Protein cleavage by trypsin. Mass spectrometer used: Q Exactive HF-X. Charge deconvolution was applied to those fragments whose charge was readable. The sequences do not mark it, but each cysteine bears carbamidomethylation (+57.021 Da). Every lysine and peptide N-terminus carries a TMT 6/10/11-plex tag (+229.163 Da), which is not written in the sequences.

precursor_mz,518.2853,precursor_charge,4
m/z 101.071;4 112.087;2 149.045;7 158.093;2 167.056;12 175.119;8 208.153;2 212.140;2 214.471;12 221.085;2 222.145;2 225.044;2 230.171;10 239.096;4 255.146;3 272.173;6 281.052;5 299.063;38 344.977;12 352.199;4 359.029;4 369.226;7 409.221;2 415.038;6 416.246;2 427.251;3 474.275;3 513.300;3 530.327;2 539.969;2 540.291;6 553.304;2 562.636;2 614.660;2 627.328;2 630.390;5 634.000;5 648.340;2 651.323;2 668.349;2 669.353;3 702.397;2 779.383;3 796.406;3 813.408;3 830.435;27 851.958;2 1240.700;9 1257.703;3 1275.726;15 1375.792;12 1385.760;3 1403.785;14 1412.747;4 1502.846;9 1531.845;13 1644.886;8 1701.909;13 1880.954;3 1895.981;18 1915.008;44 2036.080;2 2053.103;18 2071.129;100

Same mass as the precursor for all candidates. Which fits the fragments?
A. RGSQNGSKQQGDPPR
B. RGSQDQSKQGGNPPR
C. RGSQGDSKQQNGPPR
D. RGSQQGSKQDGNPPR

C, i.e. RGSQGDSKQQNGPPR.

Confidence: near certain, 99%
Ions assigned:
830.44 → b6
1701.91 → b12
230.17 → whole tag
1240.70 → y9
1644.89 → b11
175.12 → y1
369.23 → y3
540.29 → y5
272.17 → y2
1412.75 → y11
101.07 → imm. Q
352.20 → y3-NH3
779.38 → y7-NH3
796.41 → y7
255.15 → y2-NH3
513.30 → b3-NH3
1257.70 → b8-NH3
1385.76 → b9-NH3
813.41 → b6-NH3
530.33 → b3
409.22 → y4-NH3
158.09 → y1-NH3
651.32 → y6-NH3
668.35 → y6
112.09 → imm. R-NH3